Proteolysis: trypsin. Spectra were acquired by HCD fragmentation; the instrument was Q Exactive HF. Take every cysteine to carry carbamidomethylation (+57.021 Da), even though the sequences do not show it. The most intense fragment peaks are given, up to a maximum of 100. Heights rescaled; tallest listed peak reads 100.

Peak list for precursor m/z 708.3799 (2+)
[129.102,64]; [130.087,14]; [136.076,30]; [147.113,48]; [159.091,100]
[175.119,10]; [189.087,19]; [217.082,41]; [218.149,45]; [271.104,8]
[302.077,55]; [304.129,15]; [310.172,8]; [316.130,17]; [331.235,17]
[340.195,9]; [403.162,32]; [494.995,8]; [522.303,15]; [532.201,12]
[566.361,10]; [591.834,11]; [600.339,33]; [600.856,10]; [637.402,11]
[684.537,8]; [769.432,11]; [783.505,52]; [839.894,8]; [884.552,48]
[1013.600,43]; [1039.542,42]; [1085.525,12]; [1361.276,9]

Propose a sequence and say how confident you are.
SEWETPNKIIAK, high

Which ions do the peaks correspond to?
y1 (147.11), y2 (218.15), y3 (331.24), y7 (783.51), y8 (884.55), y9 (1013.60), y10^2 (600.34), b2 (217.08), b3 (403.16), b4 (532.20), b9 (1085.53), y1-18 (129.10), y1-17 (130.09), y10-17^2 (591.83), a2 (189.09), int(EW) (316.13), int(PNK) (340.20), int(PNKII) (566.36), int(PNKIIA) (637.40), imm. W (159.09)

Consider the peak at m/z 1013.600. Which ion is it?
m/z 1013.600 is labelled y9, which refers to the last 9 residues (ETPNKIIAK), charge 1+.

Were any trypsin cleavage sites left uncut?
1, located after K8.

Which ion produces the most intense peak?
That peak, m/z 159.091, is imm. W: the immonium ion of tryptophan.

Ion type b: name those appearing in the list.
b2, b3, b4 and b9.